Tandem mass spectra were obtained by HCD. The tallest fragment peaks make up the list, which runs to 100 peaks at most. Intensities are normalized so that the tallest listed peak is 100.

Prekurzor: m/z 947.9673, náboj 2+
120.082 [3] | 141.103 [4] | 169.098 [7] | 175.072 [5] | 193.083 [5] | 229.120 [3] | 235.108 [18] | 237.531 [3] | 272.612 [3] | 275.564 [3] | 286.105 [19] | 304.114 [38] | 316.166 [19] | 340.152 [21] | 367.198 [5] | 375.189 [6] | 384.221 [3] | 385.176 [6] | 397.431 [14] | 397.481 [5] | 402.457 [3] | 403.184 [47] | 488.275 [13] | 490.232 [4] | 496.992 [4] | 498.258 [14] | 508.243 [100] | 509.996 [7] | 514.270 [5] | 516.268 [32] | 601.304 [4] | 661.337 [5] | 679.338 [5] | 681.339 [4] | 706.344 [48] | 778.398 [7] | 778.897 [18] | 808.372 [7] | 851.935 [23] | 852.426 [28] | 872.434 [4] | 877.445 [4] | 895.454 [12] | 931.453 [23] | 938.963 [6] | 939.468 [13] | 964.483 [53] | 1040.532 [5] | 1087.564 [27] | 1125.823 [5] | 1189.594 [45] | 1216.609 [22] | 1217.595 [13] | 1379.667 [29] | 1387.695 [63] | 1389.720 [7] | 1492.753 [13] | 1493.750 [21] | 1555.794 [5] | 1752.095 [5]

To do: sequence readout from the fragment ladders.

Taking the precursor at m/z 947.9673 with its charge of 2+, we get a neutral mass of 1893.920 Da.

We read the y series from the C-terminus, starting from water plus a proton (19.018):
y2 193.083: +174.065 = tentatively S + S
y3 340.152: +147.069 = F
y5 508.243: +168.091 = tentatively A + P, order unknown
y7 706.344: +198.101 = tentatively P + T, order unknown
y9 931.453: +225.109 = tentatively P + Q, order unknown
y10 1087.564: +156.111 = R
y11 1216.609: +129.045 = E
y12 1379.667: +163.058 = Y
y13 1492.753: +113.086 = L/I
From the final y ion to the full peptide (MH+): 402.17 = an unassigned stretch

b series, N-terminal residue first, counted from a proton (1.007):
b2 175.072: +174.065 = tentatively S + S
b3 304.114: +129.042 = E
b4 403.184: +99.070 = V
b5 516.268: +113.084 = L/I
b6 679.338: +163.070 = Y
b7 808.372: +129.034 = E
b8 964.483: +156.111 = R
b10 1189.594: +225.111 = tentatively P + Q, order unknown
b12 1387.695: +198.101 = tentatively P + T, order unknown
b14 1555.794: +168.099 = tentatively A + P, order unknown
Final b -> MH+ less water: 321.12 = an unassigned stretch

These singly charged ions give only part of the sequence: [174.065]EVLYER[225.111][198.101][168.099]F[174.065]. Read L as L or I.

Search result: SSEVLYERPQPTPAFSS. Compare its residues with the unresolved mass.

SS accounts for the 174.065 gap (calc. 174.064).
PQ accounts for the 225.111 gap (calc. 225.111).
PT accounts for the 198.101 gap (calc. 198.100).
PA accounts for the 168.099 gap (calc. 168.090).
SS accounts for the 174.065 gap (calc. 174.064).
Peptide mass: 1893.911 Da (calculated).

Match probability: 0.99
Fragment matches: 508.24 = y(5) | 1387.70 = b(12) | 964.48 = b(8) | 706.34 = y(7) | 403.18 = b(4) | 1189.59 = b(10) | 304.11 = b(3) | 516.27 = b(5) | 1379.67 = y(12) | 852.43 = y(15)-NH3 2+ | 1087.56 = y(10) | 851.94 = b(15) 2+ | 931.45 = y(9) | 1216.61 = y(11) | 340.15 = y(3) | 1493.75 = y(13) 13C | 286.11 = b(3)-H2O | 316.17 = internal PAF | 235.11 = internal FS | 498.26 = b(5)-H2O | 1492.75 = y(13) | 488.28 = a(5) | 939.47 = precursor-NH3 2+ | 895.45 = b(16) 2+ | 169.10 = internal PA | 778.40 = b(14) 2+ | 808.37 = b(7) | 375.19 = a(4) | 938.96 = precursor-H2O 2+ | 385.18 = b(4)-H2O | 1555.79 = b(14) | 514.27 = internal PTPAF | 679.34 = b(6) | 193.08 = y(2) | 367.20 = internal PTPA | 175.07 = b(2) | 681.34 = y(12)-H2O 2+ | 601.30 = internal PTPAFS | 490.23 = y(5)-H2O | 141.10 = internal PA-CO | 229.12 = internal EV | 120.08 = imm(F)